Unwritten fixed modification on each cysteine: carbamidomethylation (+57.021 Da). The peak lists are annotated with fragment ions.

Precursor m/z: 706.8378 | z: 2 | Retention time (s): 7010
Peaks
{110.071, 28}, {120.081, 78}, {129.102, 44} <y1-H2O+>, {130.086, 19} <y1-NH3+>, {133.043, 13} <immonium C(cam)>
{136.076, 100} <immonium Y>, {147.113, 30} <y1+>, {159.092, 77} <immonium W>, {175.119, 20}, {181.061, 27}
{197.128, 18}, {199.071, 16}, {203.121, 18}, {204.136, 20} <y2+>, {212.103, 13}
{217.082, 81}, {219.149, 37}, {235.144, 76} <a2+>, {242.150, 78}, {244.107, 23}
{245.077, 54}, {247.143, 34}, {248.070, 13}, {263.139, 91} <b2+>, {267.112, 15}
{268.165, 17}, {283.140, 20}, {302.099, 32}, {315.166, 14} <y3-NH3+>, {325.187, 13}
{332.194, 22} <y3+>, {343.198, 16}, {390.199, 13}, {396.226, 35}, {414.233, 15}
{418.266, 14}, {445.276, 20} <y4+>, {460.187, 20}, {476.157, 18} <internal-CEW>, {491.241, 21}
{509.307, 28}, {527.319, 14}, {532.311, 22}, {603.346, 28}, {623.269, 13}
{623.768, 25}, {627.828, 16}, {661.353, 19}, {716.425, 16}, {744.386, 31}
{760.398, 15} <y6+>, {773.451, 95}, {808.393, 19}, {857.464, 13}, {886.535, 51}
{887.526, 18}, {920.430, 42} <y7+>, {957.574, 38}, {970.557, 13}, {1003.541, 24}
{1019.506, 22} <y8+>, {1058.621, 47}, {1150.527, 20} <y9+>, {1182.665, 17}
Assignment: VYMVCEWLQGK - firm
Molecular formula: C64H97N15O17S2
Monoisotopic mass: 1411.6628 Da
Precursor mass error: -1.3 ppm
Cleavages seen: 8 of 10
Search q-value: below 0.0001
Source protein: Ribosomal protein S6 kinase (DPMN_046043, A0A9D4I1X2)
Location: 483-493

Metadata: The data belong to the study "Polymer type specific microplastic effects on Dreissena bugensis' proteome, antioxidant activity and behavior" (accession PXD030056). The origin of the sample is Dreissena rostriformis bugensis. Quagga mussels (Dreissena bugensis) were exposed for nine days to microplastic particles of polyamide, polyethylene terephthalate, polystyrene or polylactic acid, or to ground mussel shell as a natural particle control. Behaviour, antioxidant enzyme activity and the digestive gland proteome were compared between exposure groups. Enzymatic digestion was performed using trypsin. The instrument used was Q Exactive HF-X.